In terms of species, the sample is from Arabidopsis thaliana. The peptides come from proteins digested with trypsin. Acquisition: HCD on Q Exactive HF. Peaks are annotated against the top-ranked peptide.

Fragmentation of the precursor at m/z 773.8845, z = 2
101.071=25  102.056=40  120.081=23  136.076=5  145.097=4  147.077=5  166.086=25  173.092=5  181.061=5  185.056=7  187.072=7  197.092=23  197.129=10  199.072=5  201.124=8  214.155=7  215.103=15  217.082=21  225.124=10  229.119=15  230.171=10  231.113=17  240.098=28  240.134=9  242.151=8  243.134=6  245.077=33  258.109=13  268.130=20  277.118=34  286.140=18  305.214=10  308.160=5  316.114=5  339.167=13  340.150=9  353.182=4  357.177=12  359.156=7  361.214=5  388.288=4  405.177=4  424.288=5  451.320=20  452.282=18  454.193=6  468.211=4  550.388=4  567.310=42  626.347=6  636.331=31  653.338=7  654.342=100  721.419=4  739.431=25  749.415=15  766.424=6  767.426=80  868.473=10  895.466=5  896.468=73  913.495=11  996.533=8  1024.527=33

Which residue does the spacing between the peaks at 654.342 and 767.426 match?
Here the gap is 113.084, a match for leucine or isoleucine (L/I) with its residue mass of 113.084.

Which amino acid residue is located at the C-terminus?
Phenylalanine (F).

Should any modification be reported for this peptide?
Yes. Modification list: a TMTpro tag on the N-terminus.

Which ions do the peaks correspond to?
166.086 -> y1 | 452.282 -> b1 | 567.310 -> b2 | 654.342 -> b3 | 767.426 -> b4 | 896.468 -> b5 | 1024.527 -> b6 | 277.118 -> y2-H2O | 636.331 -> b3-H2O | 749.415 -> b4-H2O | 424.288 -> a1 | 626.347 -> a3 | 739.431 -> a4 | 868.473 -> a5 | 996.533 -> a6 | 201.124 -> int(SL) | 214.155 -> int(QL-CO) | 217.082 -> int(DE-CO) | 225.124 -> int(LE-H2O) | 229.119 -> int(LD) | 240.098 -> int(EQ-H2O) | 242.151 -> int(QL) | 243.134 -> int(LE) | 245.077 -> int(DE) | 258.109 -> int(EQ) | 357.177 -> int(QLD) | 101.071 -> Q immonium | 102.056 -> E immonium | 120.081 -> F immonium | 305.214 -> intact tag

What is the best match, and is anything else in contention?
[TMTpro]-FDSLEQLDEF
Reliability: confident, 99%

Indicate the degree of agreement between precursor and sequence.
Error in ppm: +1.4 (calculated m/z 773.8834).